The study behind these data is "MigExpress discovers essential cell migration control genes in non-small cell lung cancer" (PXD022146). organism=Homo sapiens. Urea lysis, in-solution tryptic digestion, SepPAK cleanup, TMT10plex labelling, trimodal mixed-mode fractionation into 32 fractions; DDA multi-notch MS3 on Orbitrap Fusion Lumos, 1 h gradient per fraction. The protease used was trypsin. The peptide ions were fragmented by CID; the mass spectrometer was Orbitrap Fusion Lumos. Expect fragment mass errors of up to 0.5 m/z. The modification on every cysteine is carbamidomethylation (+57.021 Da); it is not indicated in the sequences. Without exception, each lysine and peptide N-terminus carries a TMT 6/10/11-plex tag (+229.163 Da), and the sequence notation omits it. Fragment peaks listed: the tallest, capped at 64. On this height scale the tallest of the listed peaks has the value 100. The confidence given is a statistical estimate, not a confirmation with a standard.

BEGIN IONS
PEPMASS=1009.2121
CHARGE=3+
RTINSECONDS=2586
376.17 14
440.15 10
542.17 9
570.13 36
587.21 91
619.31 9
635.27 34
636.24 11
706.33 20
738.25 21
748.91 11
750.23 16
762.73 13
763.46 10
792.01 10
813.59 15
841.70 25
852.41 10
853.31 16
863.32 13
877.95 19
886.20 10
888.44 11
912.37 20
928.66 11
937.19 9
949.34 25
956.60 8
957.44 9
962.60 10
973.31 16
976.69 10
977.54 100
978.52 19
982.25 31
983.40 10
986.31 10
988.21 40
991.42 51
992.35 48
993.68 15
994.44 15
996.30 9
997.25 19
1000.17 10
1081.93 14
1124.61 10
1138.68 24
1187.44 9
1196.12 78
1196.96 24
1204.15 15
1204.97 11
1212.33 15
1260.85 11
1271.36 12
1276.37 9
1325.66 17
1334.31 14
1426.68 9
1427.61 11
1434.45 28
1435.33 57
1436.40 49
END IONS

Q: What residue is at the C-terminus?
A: K, that is, lysine.

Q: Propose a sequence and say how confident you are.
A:
- EFLGTYNKLTETCFLDCVK [confident]

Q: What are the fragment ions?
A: y1 376.17; b3 619.31; y3 635.27; y3 iso1 636.24; b8++ 706.33; y4 750.23; b10++ 813.59; y5 863.32; b11++ 877.95; b12++ 928.66; y12-H2O++ 977.54; b14++ 1081.93; b15++ 1138.68; b16++ 1196.12; y16++ 1204.15; y17++ 1260.85; b17++ 1276.37; y18++ 1334.31